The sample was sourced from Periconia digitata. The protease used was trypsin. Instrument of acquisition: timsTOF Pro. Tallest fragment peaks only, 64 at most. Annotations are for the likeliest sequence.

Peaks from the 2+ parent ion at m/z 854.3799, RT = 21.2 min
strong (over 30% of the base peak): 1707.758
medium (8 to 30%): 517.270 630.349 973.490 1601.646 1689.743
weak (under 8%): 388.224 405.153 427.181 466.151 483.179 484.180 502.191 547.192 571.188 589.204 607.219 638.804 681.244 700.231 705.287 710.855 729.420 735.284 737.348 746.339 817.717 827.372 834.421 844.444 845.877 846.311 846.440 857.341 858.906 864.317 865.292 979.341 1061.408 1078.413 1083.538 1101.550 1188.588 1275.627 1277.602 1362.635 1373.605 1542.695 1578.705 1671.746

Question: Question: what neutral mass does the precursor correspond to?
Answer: 1706.745 Da. Working: subtract the proton mass 1.00728 from the m/z, then multiply by 2.

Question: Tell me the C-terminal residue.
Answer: That is arginine (R).

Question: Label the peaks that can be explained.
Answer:
388.224,y4
517.270,y5
589.204,b6-H2O
607.219,b6
630.349,y6
729.420,y7
735.284,b7
737.348,y14-H2O(2+)
746.339,y14(2+)
844.444,y8
845.877,p-NH3(2+)
846.311,b8-H2O
864.317,b8
973.490,y9
979.341,b9
1061.408,b10-NH3
1078.413,b10
1083.538,y10-H2O
1101.550,y10
1188.588,y11
1275.627,y12
1362.635,y13
1578.705,y15
1707.758,p

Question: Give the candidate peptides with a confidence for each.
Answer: ESESSSQEDVLEAAAR
Conf.: 0.99

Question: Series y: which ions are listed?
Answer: y4, y5, y6, y7, y8, y9, y10, y11, y12, y13, y14 and y15.

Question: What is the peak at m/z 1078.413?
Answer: The identity of the m/z 1078.413 peak is b10: the first 10 residues (ESESSSQEDV), charge 1+.